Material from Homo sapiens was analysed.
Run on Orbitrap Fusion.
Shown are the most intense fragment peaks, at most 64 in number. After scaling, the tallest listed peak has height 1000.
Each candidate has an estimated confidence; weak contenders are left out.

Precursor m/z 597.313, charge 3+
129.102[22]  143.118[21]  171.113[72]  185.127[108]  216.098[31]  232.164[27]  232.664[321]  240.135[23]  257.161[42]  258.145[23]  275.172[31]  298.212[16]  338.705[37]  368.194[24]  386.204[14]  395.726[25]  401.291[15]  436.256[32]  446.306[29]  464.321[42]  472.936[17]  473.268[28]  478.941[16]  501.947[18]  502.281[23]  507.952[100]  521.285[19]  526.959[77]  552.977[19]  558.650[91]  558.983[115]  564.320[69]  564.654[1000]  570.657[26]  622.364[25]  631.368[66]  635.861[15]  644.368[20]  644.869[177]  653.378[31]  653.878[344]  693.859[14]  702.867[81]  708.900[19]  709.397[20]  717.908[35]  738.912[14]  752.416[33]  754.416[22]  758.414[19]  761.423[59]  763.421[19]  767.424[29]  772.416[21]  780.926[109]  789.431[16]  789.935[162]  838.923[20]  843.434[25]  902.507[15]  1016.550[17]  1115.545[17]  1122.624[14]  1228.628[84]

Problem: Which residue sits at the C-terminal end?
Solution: R, that is, arginine.

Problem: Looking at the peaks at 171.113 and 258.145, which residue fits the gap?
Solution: Observed 87.032, residue mass 87.032, matched to serine (S).

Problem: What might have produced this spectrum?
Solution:
* LGSQPIR[+10.0083]AS[+79.9663]NPDLR[+10.0083]R[+10.0083], probability 99%

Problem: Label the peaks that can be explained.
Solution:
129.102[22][?]  143.118[21][a2]  171.113[72][b2]  185.127[108][y1]  216.098[31][int SQ]  232.164[27][?]  232.664[321][y3(2+)]  240.135[23][b3-18]  257.161[42][?]  258.145[23][b3]  275.172[31][?]  298.212[16][?]  338.705[37][y5(2+)]  368.194[24][b4-18]  386.204[14][b4]  395.726[25][y6(2+)]  401.291[15][?]  436.256[32][?]  446.306[29][y3-18]  464.321[42][y3]  472.936[17][?]  473.268[28][?]  478.941[16][?]  501.947[18][?]  502.281[23][?]  507.952[100][?]  521.285[19][?]  526.959[77][?]  552.977[19][?]  558.650[91][?]  558.983[115][?]  564.320[69][?]  564.654[1000][p-98(3+)]  570.657[26][?]  622.364[25][?]  631.368[66][?]  635.861[15][?]  644.368[20][?]  644.869[177][?]  653.378[31][?]  653.878[344][y11-98(2+)]  693.859[14][y11-18(2+)]  702.867[81][y11(2+)]  708.900[19][?]  709.397[20][?]  717.908[35][y12-98(2+)]  738.912[14][?]  752.416[33][?]  754.416[22][b14-98(2+)]  758.414[19][?]  761.423[59][y13-98(2+)]  763.421[19][?]  767.424[29][?]  772.416[21][?]  780.926[109][?]  789.431[16][?]  789.935[162][y14-98(2+)]  838.923[20][y14(2+)]  843.434[25][?]  902.507[15][b9-98]  1016.550[17][b10-98]  1115.545[17][?]  1122.624[14][?]  1228.628[84][b12-98]

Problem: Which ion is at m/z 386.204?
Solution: m/z 386.204 is assigned as b4, that is, the first 4 residues (LGSQ), charge 1+.

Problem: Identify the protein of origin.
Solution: TRAF2 and NCK-interacting protein kinase (TNIK, Q9UKE5), residues 699 to 713.

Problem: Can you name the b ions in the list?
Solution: b2, b3 and b4.

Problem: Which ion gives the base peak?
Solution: Ion: p-98(3+). m/z: 564.654. Corresponds to the whole peptide after loss of phosphoric acid.